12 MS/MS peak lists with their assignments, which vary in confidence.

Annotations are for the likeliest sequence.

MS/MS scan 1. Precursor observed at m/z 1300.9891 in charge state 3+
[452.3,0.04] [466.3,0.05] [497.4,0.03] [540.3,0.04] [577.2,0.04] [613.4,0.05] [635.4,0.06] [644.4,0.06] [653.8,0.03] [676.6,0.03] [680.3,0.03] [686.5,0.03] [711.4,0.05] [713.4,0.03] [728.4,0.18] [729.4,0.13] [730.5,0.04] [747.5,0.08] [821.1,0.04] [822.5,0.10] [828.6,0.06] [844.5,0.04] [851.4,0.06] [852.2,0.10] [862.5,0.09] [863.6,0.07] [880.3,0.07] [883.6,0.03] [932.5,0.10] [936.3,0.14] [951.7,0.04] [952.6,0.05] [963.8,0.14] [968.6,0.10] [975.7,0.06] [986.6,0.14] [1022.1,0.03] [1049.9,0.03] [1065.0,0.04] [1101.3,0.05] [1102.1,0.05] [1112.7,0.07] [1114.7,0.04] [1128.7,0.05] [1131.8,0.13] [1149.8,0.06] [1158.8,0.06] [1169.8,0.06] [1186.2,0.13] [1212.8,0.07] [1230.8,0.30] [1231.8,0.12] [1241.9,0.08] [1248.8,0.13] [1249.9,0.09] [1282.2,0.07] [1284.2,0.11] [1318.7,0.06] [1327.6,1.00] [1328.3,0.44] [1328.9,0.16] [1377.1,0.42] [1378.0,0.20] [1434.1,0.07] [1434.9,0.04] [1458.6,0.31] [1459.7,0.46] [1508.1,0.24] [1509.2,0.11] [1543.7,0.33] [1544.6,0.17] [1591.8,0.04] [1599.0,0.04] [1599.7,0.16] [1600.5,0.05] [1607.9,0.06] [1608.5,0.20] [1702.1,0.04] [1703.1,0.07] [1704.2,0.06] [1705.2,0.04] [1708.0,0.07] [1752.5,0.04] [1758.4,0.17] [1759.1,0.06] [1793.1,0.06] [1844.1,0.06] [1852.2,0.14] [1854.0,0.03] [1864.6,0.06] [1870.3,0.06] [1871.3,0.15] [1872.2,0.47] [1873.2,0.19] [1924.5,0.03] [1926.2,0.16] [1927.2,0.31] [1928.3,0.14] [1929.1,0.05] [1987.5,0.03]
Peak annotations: no ion series assigned
Candidate: unknown

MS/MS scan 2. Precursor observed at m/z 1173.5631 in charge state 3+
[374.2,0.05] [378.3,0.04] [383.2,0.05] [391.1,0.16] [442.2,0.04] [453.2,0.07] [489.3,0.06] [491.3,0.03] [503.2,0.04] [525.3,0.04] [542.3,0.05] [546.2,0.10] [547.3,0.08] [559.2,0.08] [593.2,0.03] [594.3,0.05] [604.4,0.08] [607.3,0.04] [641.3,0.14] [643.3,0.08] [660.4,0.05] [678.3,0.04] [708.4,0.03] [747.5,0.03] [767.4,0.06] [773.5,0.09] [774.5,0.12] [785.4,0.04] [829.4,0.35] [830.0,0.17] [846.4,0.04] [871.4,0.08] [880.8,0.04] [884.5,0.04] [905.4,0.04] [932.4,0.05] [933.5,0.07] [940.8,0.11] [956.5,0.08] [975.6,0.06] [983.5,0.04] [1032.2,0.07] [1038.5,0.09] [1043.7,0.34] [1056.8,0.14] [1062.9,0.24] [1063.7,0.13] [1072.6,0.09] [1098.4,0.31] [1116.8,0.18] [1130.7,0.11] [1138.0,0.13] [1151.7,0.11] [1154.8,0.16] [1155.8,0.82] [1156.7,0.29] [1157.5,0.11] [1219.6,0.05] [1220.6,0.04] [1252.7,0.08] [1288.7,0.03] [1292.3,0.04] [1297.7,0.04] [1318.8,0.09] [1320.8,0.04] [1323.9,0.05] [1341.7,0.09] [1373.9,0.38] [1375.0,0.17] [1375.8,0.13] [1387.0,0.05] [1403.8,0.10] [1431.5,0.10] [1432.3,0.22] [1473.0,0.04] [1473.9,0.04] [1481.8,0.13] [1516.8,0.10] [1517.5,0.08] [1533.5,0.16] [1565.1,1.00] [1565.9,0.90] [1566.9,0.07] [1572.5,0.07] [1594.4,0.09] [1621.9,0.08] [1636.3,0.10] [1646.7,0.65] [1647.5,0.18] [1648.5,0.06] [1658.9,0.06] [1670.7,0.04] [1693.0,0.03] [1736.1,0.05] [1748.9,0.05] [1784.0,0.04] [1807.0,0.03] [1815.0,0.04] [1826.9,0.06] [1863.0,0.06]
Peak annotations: y3 374.2 | b3 391.1 | b5 559.2 | y5 604.4 | y6 767.4 | b7 773.5 | y14++ 829.4 | y16-H2O++ or y16-NH3++ 940.8 | b9 983.5 | y28+++ 1043.7 | b10 1098.4 | y19++ 1116.8 | y10 1219.6 | y10 M+1 1220.6 | y11 1318.8 | y24++ 1373.9 | y12 or y25++ 1431.5 | y28++ 1565.1 | b15 1621.9 | y29++ 1646.7 | b17 1863.0
Candidate: [Carbamidomethyl]-GIYPAVDPLDSTSTM[Oxidation]LQPQIVGEEHYETAQR, 70%

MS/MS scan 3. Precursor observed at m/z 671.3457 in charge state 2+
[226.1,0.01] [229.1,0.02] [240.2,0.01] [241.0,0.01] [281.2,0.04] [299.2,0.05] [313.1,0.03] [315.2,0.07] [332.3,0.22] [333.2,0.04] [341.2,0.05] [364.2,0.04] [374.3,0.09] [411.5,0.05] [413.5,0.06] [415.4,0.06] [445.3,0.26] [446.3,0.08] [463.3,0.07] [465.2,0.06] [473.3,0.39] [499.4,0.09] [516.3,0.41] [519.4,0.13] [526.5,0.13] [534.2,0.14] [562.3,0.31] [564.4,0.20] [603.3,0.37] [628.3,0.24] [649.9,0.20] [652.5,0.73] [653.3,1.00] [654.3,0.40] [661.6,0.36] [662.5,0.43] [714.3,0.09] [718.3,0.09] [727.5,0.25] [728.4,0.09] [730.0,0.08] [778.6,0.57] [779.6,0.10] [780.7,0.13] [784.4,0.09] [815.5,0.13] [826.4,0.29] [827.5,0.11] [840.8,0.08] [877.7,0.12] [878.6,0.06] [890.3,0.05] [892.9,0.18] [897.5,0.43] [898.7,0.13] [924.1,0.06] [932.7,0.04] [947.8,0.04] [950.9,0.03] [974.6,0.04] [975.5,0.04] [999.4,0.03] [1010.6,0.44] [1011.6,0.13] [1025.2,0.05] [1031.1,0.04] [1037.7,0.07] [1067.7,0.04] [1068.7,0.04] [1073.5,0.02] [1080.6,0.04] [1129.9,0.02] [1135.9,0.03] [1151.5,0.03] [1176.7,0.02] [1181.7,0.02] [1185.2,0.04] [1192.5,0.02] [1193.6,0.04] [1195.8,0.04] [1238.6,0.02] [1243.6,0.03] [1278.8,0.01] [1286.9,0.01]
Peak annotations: y3-NH3 315.2 | y3 332.3 | y4 445.3 | y4 M+1 446.3 | b3 465.2 | y5-NH3 499.4 | y5 516.3 | y9++ 519.4 | b4 564.4 | parent-H2O++ 662.5 | b5 727.5 | b5 M+1 728.4 | y7 778.6 | y7 M+1 779.6 | b6 826.4 | b6 M+1 827.5 | y8 877.7 | y8 M+1 878.6 | b7 897.5 | b8 1010.6 | b8 M+1 1011.6 | y9 1037.7 | b9 1067.7 | b10 1195.8
Candidate: [Formyl]-LYC[Carbamidomethyl]VYVAIGQK, 90%
Modified residues: formylation on the N-terminus and carbamidomethylation on C3; Backbone bonds with an ion: 9 of 10

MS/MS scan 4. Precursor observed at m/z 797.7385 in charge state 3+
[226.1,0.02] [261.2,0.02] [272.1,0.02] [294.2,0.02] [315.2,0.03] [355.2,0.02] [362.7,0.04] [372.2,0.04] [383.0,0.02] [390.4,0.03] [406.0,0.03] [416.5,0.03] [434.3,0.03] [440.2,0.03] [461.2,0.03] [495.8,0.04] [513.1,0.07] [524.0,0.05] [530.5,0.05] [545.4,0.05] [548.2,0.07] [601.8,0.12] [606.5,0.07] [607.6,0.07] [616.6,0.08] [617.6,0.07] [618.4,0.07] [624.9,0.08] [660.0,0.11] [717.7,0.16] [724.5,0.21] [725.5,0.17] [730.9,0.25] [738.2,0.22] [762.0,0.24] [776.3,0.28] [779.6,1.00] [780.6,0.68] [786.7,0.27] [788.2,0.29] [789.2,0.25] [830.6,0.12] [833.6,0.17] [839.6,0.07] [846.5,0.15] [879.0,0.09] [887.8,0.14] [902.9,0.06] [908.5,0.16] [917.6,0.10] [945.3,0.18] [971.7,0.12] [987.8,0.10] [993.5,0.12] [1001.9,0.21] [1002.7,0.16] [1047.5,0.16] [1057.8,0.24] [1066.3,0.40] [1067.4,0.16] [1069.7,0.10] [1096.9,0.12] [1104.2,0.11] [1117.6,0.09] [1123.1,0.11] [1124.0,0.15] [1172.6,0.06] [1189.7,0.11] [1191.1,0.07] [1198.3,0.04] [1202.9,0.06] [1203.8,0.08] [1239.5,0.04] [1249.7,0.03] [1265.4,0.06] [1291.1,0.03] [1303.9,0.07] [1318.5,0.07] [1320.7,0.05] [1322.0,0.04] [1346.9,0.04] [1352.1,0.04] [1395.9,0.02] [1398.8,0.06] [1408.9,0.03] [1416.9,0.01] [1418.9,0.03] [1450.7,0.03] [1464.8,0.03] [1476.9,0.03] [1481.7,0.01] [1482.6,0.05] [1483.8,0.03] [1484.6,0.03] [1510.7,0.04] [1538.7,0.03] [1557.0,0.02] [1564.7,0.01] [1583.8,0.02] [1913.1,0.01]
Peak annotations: y2 261.2 | b3 272.1 | y3-H2O 372.2 | y3 390.4 | y9++ 524.0 | b10++ 545.4 | b5 548.2 | b11++ 601.8 | y5 618.4 | b13++ 738.2 | b15++ 830.6 | y7 846.5 | b16++ 887.8 | y8 917.6 | b17++ 945.3 | b18++ 1001.9 | b19++ 1066.3 | y19++ 1104.2 | b20++ 1123.1 | y10 1189.7
Candidate: LASYLDKVQALE[Methyl]EANNDLENK, 55%; LASYLDKVQALEE[Methyl]ANNDLENK, 30%
The site of the modification is ambiguous.

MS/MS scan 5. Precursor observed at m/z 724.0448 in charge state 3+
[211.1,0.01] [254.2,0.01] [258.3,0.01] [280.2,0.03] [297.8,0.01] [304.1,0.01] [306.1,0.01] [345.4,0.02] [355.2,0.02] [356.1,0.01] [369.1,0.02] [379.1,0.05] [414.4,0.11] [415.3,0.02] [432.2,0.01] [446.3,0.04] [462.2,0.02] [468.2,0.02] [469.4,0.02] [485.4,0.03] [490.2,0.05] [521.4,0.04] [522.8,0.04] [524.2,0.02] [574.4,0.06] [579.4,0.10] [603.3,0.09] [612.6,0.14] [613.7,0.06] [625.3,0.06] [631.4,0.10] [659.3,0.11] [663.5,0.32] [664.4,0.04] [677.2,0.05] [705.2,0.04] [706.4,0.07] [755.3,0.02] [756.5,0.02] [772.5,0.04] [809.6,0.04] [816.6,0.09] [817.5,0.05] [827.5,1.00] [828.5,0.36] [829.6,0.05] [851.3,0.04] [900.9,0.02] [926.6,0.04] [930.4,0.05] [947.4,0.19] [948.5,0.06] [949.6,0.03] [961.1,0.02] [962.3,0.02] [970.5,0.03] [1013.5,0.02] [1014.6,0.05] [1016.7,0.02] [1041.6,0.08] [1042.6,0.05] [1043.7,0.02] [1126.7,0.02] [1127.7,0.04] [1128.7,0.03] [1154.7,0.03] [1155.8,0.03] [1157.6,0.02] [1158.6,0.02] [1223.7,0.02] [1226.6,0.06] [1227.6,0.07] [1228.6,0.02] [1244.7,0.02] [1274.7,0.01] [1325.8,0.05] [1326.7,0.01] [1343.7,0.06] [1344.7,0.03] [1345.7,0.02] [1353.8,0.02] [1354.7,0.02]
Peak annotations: y9++ 414.4 | y4 446.3 | a4 462.2 | b4 490.2 | y6 574.4 | b11++ 579.4 | b5 603.3 | y13++ 612.6 | y7 631.4 | b13-H2O++ 663.5 | y9-H2O 809.6 | y9 827.5 | y9 M+1 828.5 | y10 926.6 | b9 947.4 | b9 M+1 948.5 | y11 1013.5 | y12 1126.7 | b11 1157.6 | y13 1223.7 | b12 1244.7 | b13 1343.7 | b13 M+1 1344.7
Candidate: [Carbamidomethyl]-GM[Oxidation]EVIDTGAPLSVPVGGATLGR, 60%; GM[Oxidation]E[Carbamidomethyl]VIDTGAPLSVPVGGATLGR, 10%
The site of the modification is ambiguous.

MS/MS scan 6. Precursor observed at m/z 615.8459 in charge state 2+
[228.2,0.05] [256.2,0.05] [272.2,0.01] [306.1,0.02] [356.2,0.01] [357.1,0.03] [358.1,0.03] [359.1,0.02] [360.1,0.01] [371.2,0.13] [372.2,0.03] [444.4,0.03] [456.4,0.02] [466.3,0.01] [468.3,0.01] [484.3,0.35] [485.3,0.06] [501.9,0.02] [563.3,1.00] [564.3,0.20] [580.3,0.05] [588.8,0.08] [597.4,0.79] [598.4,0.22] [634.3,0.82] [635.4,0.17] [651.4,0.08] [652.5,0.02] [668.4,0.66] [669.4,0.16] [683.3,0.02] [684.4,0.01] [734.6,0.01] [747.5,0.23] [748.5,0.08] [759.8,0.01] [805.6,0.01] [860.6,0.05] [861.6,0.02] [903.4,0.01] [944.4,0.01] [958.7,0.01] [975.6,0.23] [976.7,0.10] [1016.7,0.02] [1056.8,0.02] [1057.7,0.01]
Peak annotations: a2 228.2 | b2 256.2 | b3 371.2 | b3 M+1 372.2 | b4 484.3 | b4 M+1 485.3 | y4 563.3 | y4 M+1 564.3 | b5 597.4 | b5 M+1 598.4 | y5 634.3 | y5 M+1 635.4 | b6-NH3 651.4 | b6-NH3 M+1 652.5 | b6 668.4 | b6 M+1 669.4 | y6 747.5 | y7 860.6 | y7 M+1 861.6 | y8 975.6 | y8 M+1 976.7
Candidate: [Carbamidomethyl]-VVDLLAPYQR, 75%

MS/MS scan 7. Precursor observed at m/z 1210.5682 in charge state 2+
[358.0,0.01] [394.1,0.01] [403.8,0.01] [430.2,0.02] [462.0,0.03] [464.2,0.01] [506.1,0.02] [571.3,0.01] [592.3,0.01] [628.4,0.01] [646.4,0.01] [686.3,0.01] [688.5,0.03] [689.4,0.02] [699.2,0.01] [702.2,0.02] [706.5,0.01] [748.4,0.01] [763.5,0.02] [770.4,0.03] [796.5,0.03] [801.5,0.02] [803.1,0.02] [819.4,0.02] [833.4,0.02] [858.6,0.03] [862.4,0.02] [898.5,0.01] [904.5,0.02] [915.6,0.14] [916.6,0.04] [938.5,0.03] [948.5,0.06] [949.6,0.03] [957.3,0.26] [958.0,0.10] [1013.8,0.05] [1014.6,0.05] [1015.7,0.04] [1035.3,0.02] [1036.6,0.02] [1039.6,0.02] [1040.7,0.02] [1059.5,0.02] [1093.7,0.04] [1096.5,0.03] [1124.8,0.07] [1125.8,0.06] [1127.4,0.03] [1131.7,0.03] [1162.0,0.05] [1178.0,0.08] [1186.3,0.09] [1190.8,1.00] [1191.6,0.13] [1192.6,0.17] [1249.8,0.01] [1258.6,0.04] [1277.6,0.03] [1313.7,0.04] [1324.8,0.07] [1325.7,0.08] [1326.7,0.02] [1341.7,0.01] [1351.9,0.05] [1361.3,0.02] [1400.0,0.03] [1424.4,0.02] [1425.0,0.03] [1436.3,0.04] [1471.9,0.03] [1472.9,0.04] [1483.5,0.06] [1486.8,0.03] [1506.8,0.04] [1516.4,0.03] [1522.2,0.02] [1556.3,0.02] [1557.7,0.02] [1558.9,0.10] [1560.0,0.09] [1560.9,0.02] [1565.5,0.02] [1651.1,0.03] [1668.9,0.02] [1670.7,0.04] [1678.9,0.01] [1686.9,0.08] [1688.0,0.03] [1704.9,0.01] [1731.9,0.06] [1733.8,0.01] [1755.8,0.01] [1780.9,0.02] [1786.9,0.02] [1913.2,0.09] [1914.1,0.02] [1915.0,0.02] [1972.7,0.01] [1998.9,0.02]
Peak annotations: y6 688.5 | y6 M+1 689.4 | y7 801.5 | a7 833.4 | y8 858.6 | y9 915.6 | y9 M+1 916.6 | b8 948.5 | b8 M+1 949.6 | y17++ 957.3 | y18++ 1013.8 | y10 1014.6 | y10 M+1 1015.7 | b10 1258.6 | y12 1324.8 | y13 1471.9 | y13 M+1 1472.9 | b12-H2O 1486.8 | y14 1558.9 | y14 M+1 1560.0 | y15 1686.9 | y15 M+1 1688.0 | b15 1731.9 | y17 1913.2 | y17 M+1 1914.1
Candidate: YDDLPEQSFYM[Oxidation]VGGIEEVIAK via the M+1 peak, 80%; YDDLPEQ[Deamidated]SFYM[Oxidation]VGGIEEVIAK, 5%
The extra dalton could be deamidation or an isotope peak.

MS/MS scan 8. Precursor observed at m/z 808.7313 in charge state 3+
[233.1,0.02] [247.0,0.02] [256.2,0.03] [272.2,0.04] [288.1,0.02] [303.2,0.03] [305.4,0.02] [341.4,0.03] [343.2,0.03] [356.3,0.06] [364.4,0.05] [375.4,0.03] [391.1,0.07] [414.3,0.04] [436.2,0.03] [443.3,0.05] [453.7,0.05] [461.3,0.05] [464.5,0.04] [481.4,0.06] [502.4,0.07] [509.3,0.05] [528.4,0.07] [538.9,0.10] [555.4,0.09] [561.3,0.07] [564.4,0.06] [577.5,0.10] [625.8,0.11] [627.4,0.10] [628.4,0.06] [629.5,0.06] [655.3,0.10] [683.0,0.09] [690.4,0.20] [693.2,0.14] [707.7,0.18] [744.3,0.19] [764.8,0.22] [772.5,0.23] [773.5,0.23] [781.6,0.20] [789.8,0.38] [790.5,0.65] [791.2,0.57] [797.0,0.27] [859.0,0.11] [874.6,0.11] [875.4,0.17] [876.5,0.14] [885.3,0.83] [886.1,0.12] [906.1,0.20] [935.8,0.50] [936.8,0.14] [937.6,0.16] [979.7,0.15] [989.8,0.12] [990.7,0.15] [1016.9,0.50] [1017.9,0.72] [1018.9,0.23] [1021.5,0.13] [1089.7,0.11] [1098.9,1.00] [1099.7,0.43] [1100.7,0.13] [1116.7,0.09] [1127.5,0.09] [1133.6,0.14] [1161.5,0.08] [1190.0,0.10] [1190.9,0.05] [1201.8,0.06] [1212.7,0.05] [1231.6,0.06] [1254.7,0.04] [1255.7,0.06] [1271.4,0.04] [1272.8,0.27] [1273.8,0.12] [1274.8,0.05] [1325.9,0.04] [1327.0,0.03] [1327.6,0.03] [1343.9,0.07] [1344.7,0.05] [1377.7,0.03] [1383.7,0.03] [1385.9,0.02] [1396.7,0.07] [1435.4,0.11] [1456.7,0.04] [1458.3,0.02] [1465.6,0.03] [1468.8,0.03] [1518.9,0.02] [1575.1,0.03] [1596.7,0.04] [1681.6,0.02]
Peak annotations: b3 391.1 | y8++ 453.7 | y5 577.5 | y11++ 625.8 | b5 655.3 | y6 690.4 | b11-H2O++ or b11-NH3++ 693.2 | y15++ 885.3 | y16++ 935.8 | y17++ 1016.9 | y9 1021.5 | y18-H2O++ 1089.7 | y18++ 1098.9
Candidate: LNYYTPEYETKDTDILAAFR via the M+1 peak, 98%
Modified residues: none; Backbone bonds with an ion: 9 of 19

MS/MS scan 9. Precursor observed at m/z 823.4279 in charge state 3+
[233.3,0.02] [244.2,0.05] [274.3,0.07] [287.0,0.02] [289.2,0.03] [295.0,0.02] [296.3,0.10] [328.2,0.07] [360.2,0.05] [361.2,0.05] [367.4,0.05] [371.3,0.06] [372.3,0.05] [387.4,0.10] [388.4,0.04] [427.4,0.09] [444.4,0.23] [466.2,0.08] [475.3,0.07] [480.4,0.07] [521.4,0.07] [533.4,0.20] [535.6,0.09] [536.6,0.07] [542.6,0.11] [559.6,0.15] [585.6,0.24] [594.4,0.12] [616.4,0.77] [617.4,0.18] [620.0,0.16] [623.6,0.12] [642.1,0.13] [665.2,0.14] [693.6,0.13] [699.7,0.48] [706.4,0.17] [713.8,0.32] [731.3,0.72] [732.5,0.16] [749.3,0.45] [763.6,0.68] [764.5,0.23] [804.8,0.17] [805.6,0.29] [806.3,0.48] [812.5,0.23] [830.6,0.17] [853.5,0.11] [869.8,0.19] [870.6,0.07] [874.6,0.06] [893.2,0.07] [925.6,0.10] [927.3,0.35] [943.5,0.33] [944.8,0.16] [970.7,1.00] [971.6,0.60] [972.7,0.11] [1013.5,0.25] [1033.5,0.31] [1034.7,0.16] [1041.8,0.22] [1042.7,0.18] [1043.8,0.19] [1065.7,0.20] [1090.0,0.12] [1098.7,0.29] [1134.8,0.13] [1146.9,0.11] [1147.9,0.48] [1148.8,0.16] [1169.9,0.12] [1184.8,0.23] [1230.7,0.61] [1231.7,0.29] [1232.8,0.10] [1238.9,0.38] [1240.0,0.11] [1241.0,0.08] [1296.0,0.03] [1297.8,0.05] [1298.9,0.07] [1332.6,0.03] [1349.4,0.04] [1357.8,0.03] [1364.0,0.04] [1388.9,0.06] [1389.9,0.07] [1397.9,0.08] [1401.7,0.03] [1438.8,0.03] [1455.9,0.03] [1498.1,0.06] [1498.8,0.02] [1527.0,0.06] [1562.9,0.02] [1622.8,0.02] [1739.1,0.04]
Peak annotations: y2 274.3 | b2 361.2 | y3 387.4 | b6++ or y4-NH3 427.4 | y4 444.4 | b8++ 542.6 | y5 or b4 559.6 | y6 616.4 | y6 M+1 617.4 | y12++ 620.0 | y13++ 693.6 | b5 706.4 | b11++ 713.8 | y7 731.3 | y7 M+1 732.5 | b12++ 763.6 | y8-H2O 812.5 | y8 830.6 | b6 853.5 | b14++ 869.8 | y9-H2O 925.6 | b15++ 927.3 | y9 943.5 | b18++ 1041.8 | b8-H2O 1065.7 | b20++ 1147.9 | b9 1230.7 | b9 M+1 1231.7 | y12 1238.9 | y12 M+1 1240.0
Candidate: [Carbamidomethyl]-RM[Oxidation]PTFFETFPVVLVDGDGIVR, 70%

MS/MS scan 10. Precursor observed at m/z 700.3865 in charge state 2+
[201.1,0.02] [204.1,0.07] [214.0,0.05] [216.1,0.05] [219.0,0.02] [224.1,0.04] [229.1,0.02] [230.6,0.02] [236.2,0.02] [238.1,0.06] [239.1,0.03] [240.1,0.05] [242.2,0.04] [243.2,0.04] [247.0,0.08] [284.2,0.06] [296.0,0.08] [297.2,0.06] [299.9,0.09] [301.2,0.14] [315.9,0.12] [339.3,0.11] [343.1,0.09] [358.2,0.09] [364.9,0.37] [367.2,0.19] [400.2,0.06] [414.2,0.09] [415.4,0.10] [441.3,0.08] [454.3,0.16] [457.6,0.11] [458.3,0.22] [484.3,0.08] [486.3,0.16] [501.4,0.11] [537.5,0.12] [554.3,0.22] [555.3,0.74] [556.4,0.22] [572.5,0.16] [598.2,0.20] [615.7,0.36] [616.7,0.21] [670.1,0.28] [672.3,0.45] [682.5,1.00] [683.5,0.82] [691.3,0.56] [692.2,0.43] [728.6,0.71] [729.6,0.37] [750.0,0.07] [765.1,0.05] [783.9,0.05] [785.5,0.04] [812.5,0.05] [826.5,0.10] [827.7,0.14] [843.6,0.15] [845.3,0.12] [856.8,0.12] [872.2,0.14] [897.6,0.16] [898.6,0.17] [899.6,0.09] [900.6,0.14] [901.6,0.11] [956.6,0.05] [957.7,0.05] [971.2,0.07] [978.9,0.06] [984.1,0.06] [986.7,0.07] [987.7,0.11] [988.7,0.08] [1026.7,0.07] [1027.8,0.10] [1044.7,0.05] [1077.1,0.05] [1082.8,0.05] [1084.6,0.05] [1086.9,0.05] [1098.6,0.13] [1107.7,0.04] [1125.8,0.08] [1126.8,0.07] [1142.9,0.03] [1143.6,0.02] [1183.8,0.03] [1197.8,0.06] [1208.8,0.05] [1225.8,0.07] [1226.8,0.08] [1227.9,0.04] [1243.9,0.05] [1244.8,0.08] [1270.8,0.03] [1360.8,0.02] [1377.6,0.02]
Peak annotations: b2-H2O 240.1 | b3-H2O 339.3 | y6++ 364.9 | a4 458.3 | b4 486.3 | y4 501.4 | y11++ or y5 615.7 | b6 672.3 | parent-H2O++ 691.3 | y6 728.6 | y6 M+1 729.6 | b7 785.5 | y7-NH3 826.5 | y7 843.6 | y8-NH3 897.6 | b9 956.6 | y9-NH3 1026.7 | y10 1142.9 | a11 1197.8 | b11-NH3 1208.8 | b11 1225.8
Candidate: [Carbamidomethyl]-LSVEADINGLRR, 70%

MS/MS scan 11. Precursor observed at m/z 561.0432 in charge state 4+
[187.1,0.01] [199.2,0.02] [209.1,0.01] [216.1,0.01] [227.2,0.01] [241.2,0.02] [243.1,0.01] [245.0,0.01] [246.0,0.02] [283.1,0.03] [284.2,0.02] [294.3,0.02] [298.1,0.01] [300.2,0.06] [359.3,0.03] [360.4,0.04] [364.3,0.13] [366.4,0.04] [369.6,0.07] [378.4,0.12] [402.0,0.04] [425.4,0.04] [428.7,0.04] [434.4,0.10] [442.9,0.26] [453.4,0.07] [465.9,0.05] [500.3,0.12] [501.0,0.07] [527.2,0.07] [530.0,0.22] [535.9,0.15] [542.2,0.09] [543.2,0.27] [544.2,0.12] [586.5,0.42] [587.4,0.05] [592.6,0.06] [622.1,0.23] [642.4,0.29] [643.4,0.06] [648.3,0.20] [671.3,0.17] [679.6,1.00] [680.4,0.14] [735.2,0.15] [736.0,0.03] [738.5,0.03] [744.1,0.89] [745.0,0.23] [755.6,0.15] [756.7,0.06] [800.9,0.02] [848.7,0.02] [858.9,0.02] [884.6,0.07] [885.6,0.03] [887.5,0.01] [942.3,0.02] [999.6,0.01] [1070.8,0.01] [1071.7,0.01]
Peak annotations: b2 300.2 | y3 359.3 | y6++ 366.4 | b6++ 378.4 | y7++ 402.0 | b7++ 442.9 | y12+++ 453.4 | y8++ 465.9 | b8++ 500.3 | y9++ 530.0 | b9++ 535.9 | y10++ 586.5 | b10++ 592.6 | y11++ 622.1 | b5 642.4 | b5 M+1 643.4 | y17+++ 648.3 | y12++ 679.6 | y13-H2O++ 735.2 | b6-NH3 738.5 | y13++ 744.1 | b6 755.6 | b6 M+1 756.7 | b16++ 942.3
Candidate: [Carbamidomethyl]-NKLNDLEDALQQAKEDLAR, 65%; NK[Carbamidomethyl]LNDLEDALQQAKEDLAR, 5%
The site of the modification is ambiguous.

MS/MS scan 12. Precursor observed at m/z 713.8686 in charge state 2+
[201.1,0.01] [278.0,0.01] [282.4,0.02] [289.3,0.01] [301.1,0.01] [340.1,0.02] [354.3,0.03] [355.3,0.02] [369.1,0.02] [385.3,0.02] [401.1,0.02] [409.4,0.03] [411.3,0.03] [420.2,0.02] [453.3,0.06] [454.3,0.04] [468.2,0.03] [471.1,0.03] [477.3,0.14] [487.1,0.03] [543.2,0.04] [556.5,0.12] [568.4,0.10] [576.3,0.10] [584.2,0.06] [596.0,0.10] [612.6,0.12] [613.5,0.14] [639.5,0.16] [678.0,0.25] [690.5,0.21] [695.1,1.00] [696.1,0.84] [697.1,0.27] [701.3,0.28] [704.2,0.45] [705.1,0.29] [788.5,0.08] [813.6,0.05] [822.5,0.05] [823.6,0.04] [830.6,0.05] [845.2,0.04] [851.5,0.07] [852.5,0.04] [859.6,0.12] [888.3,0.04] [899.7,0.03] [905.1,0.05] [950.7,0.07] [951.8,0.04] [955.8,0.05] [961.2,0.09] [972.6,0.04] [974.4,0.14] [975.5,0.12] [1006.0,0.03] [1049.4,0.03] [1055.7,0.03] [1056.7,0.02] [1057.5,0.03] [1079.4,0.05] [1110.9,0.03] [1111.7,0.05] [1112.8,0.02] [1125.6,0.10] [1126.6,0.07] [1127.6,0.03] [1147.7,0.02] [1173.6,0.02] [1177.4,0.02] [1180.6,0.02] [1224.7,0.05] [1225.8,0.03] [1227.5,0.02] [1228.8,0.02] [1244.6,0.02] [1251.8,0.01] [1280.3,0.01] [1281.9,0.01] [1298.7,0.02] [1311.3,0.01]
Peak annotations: y4 420.2 | b4 453.3 | y5 477.3 | y11++ 556.5 | b5 568.4 | y6 576.3 | b6 639.5 | y8 788.5 | b8 851.5 | b8 M+1 852.5 | y9 859.6 | b9 950.7 | b9 M+1 951.8 | y10 974.4 | y11 1111.7 | y11 M+1 1112.8 | a13 1224.7
Candidate: [Formyl]-STVHDAVLVGGSTR, 50%; S[Formyl]TVHDAVLVGGSTR, 25%; ST[Formyl]VHDAVLVGGSTR, 10%
The site of the modification is ambiguous.

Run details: This one is from Populus tremula x Populus alba. The proteins underwent trypsin digestion. Recorded on LTQ Orbitrap Velos. The fragment scans are low resolution (about ±0.5 m/z).